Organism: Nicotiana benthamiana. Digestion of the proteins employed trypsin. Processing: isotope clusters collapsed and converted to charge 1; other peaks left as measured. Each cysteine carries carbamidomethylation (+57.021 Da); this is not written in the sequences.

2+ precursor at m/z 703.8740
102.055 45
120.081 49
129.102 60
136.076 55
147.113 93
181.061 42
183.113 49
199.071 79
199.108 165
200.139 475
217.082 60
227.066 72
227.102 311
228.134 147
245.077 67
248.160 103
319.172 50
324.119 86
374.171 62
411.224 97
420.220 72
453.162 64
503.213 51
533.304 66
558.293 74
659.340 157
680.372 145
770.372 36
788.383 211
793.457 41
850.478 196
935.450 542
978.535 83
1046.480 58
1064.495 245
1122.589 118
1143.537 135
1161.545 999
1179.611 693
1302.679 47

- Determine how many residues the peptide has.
  Residue count: 14.

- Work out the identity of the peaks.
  {"imm F": 120.08, "a2": 200.14, "b2": 228.13, "y3": 319.17, "y4": 420.22, "y5": 533.30, "y6": 680.37, "y7": 793.46, "y8": 850.48, "y9": 978.54, "y11": 1122.59, "y12": 1179.61}

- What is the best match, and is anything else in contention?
  NIGGSQGLFLTGSR
Reliability: 0.99
Not ruled out: none

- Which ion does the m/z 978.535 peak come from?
  m/z 978.535, ion y9, the last 9 residues (QGLFLTGSR), charge 1+.